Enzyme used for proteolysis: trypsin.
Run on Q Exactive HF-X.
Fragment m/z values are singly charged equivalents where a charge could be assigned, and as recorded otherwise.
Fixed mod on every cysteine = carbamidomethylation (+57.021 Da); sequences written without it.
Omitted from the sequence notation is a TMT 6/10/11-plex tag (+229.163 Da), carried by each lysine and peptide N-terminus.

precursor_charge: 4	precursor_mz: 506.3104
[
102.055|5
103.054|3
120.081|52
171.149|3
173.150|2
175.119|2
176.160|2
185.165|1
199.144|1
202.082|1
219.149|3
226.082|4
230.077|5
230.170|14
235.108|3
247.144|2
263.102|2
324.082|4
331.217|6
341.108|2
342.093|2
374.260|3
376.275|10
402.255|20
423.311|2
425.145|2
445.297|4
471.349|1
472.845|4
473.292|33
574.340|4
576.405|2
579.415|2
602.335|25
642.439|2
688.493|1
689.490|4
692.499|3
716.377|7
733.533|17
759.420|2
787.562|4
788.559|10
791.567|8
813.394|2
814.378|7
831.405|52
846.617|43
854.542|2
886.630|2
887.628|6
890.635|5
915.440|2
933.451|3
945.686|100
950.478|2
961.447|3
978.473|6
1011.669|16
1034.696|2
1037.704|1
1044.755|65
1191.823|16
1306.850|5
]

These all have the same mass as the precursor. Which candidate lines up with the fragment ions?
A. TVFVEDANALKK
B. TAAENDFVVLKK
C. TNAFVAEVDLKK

Select B (TAAENDFVVLKK). Tally of matched b and y ions: 4 for A, 14 for B and 4 for C.

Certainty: 0.99
Fragment ions:
376.275 y1
733.533 y2
846.617 y3
945.686 y4
1044.755 y5
1191.823 y6
1306.850 y7
331.217 b1
402.255 b2
473.292 b3
602.335 b4
716.377 b5
831.405 b6
978.473 b7
813.394 b6-18
814.378 b6-17
961.447 b7-17
374.260 a2
445.297 a3
574.340 a4
950.478 a7
171.149 internal VV-28
199.144 internal VV
202.082 internal ND-28
219.149 internal FV-28
230.077 internal ND
235.108 internal DF-28
247.144 internal FV
263.102 internal DF
471.349 internal LK
102.055 immonium E
120.081 immonium F
230.170 tag ion